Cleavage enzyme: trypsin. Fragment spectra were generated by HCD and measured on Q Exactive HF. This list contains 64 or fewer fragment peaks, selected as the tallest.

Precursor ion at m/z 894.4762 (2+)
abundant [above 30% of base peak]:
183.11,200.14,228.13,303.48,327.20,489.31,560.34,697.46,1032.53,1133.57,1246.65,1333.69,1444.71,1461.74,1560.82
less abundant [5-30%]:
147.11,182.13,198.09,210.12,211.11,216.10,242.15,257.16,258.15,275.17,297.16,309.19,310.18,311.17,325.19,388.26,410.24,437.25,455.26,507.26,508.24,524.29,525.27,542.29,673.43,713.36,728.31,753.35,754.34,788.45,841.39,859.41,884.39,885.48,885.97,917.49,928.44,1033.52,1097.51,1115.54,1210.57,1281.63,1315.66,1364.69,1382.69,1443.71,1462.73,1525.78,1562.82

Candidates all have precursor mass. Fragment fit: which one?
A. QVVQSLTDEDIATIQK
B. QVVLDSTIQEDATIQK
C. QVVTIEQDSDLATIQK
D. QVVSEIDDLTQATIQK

A
Matched b and y fragment ions: 18 for A, 9 for B, 12 for C and 9 for D.

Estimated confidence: 0.99
Interpreted peaks:
y1	147.11
internal-QS-18	198.09
a2	200.14
b2-18	210.12
b2-17	211.11
internal-QS	216.10
b2	228.13
internal-IQ	242.15
y2-18	257.16
y2-17	258.15
y2	275.17
b3-18	309.19
b3-17	310.18
b3	327.20
y3	388.26
b4-18	437.25
b4	455.26
y4	489.31
b5-18	524.29
b5-17	525.27
b5	542.29
y5	560.34
y6	673.43
y7	788.45
precursor-18(2+)	885.48
precursor-17(2+)	885.97
y8	917.49
y9	1032.53
b10-18	1097.51
y10	1133.57
y11	1246.65
b12-18	1281.63
y12-18	1315.66
y12	1333.69
b13-18	1382.69
y13-17	1444.71
y13	1461.74
y14	1560.82